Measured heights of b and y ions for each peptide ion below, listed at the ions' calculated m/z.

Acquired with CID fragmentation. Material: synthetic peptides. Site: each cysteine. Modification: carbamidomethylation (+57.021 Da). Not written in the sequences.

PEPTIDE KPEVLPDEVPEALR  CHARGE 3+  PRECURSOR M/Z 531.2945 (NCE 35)
227.637 1 b4²⁺
288.203 1 y2
293.171 96 y5²⁺
342.706 6 y6²⁺
359.240 7 y3
454.266 13 b4
488.283 9 y4
504.274 85 b9²⁺
513.267 5 y9²⁺
552.800 3 b10²⁺
567.350 4 b5
569.809 3 y10²⁺
585.336 100 y5
617.322 1 b11²⁺
684.404 2 y6
908.472 13 b8
1007.541 29 b9

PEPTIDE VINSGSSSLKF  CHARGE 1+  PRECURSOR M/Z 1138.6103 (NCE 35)
407.265 5 y3
414.235 13 b4
471.256 5 b5
494.297 13 y4
558.288 10 b6
581.329 22 y5
645.320 9 b7
668.361 20 y6
725.383 31 y7
732.352 23 b8
812.415 51 y8
845.436 51 b9
926.458 100 y9
973.531 48 b10
1039.542 12 y10

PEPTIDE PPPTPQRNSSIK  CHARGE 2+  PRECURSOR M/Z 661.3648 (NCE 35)
352.706 4 y6²⁺
393.213 1 b4
434.261 1 y4
465.262 8 y8²⁺
515.786 2 y9²⁺
531.770 4 b10²⁺
564.312 28 y10²⁺
588.312 11 b11²⁺
612.838 100 y11²⁺
618.325 4 b6
704.405 1 y6
929.516 10 y8
1030.564 2 y9
1062.533 1 b10
1127.617 19 y10
1175.617 3 b11
1224.670 2 y11

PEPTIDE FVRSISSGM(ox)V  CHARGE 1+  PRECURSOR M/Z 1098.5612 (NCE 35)
403.245 32 b3
490.277 16 b4
496.207 16 y5
603.361 24 b5
609.291 8 y6
690.393 24 b6
696.323 8 y7
777.425 22 b7
834.447 32 b8
852.424 24 y8
951.493 16 y9
981.482 100 b9

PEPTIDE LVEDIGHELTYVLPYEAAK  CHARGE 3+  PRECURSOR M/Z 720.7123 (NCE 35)
339.676 5 y6²⁺
396.219 6 y7²⁺
503.764 1 b9²⁺
527.284 2 y9²⁺
554.288 4 b10²⁺
570.313 2 b5
577.808 2 y10²⁺
581.293 3 y5
627.335 34 b6
635.819 31 b11²⁺
678.346 100 y6
685.354 68 b12²⁺
741.896 29 b13²⁺
791.430 45 y7
890.498 10 y8
971.993 2 b17²⁺
974.489 4 y17²⁺
1006.520 3 b9
1007.512 4 b18²⁺
1053.562 2 y9
1107.568 5 b10
1270.631 7 b11
1369.700 5 b12
1482.784 1 b13

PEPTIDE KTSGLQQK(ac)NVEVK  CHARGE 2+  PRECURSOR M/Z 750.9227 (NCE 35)
246.181 23 y2
374.203 8 b4
375.224 15 y3
379.724 4 y6²⁺
443.753 3 y7²⁺
457.259 3 b8²⁺
474.292 18 y4
487.287 20 b5
514.280 14 b9²⁺
563.814 27 b10²⁺
588.335 21 y5
592.835 2 y10²⁺
615.346 14 b6
628.336 11 b11²⁺
636.351 11 y11²⁺
677.870 26 b12²⁺
686.875 100 y12²⁺
743.405 2 b7
758.441 22 y6
886.499 22 y7
913.510 24 b8
1014.558 25 y8
1027.553 16 b9
1126.621 35 b10
1127.642 17 y9
1184.663 19 y10
1255.664 74 b11
1271.695 22 y11
1354.733 51 b12
1372.743 34 y12

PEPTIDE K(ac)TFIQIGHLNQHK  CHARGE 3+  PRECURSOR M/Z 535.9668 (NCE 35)
272.160 14 b2
284.172 2 y2
388.712 6 y6²⁺
412.230 1 y3
417.222 5 y7²⁺
419.229 8 b3
473.764 5 y8²⁺
484.272 4 b8²⁺
526.273 22 y4
594.336 26 y10²⁺
597.835 1 b10²⁺
639.357 7 y5
660.372 7 b5
661.864 2 b11²⁺
667.870 100 y11²⁺
718.394 30 y12²⁺
730.394 14 b12²⁺
773.456 1 b6
776.416 4 y6
830.477 1 b7
833.438 6 y7
946.522 3 y8
1322.722 1 b11

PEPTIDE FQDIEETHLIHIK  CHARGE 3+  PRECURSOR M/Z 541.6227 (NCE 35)
260.197 1 y2
276.134 10 b2
391.161 2 b3
397.256 1 y3
431.269 5 y7²⁺
495.790 2 y8²⁺
510.340 2 y4
560.311 5 y9²⁺
616.854 5 y10²⁺
623.424 2 y5
674.367 100 y11²⁺
682.336 2 b11²⁺
738.878 9 b12²⁺

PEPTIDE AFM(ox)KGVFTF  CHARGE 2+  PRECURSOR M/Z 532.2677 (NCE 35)
166.086 22 y1
219.113 16 b2
267.134 66 y2
276.136 3 b5²⁺
366.148 13 b3
399.204 3 b7²⁺
414.202 56 y3
423.215 12 y7²⁺
449.728 63 b8²⁺
494.243 7 b4
496.749 19 y8²⁺
513.271 1 y4
551.265 3 b5
570.292 6 y5
650.333 100 b6
698.387 25 y6
797.401 94 b7
845.423 58 y7
898.449 53 b8